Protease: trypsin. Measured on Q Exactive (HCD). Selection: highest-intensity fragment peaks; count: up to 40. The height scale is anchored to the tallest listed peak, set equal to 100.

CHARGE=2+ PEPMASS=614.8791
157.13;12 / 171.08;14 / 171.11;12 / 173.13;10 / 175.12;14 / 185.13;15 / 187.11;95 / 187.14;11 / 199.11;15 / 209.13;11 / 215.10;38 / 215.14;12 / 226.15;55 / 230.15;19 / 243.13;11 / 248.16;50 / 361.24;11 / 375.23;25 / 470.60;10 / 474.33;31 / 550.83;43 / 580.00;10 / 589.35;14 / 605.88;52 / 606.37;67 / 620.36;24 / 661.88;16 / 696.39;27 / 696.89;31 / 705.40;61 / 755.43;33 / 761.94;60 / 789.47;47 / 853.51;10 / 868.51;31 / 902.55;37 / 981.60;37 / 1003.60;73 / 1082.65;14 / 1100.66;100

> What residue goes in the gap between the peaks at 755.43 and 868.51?
Observed 113.08, residue mass 113.08, matched to leucine or isoleucine (L/I).

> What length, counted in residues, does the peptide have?
The peptide is 11 residues long.

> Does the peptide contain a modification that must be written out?
No, none to report.

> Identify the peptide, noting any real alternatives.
{"KPTISLDLLTK": "99%"}

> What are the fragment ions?
1100.66: y10 | 1003.60: y9 | 606.37: precursor-NH3^2+ | 226.15: b2 | 605.88: precursor-H2O^2+ | 248.16: y2 | 789.47: y7 | 550.83: y10^2+ | 981.60: b9 | 902.55: y8 | 755.43: b7 | 474.33: y4 | 868.51: b8 | 230.15: y2-H2O | 199.11: int. PT | 589.35: y5 | 1082.65: b10 | 171.11: int. PT-CO | 215.14: int. TI | 209.13: b2-NH3 | 187.14: int. TI-CO | 361.24: y3

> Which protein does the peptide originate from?
Uncharacterized protein aq_1845 (aq_1845, O67699), residues 212 to 222.

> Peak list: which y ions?
y2, y3, y4, y5, y7, y8, y9 and y10.

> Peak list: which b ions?
b2, b7, b8, b9 and b10.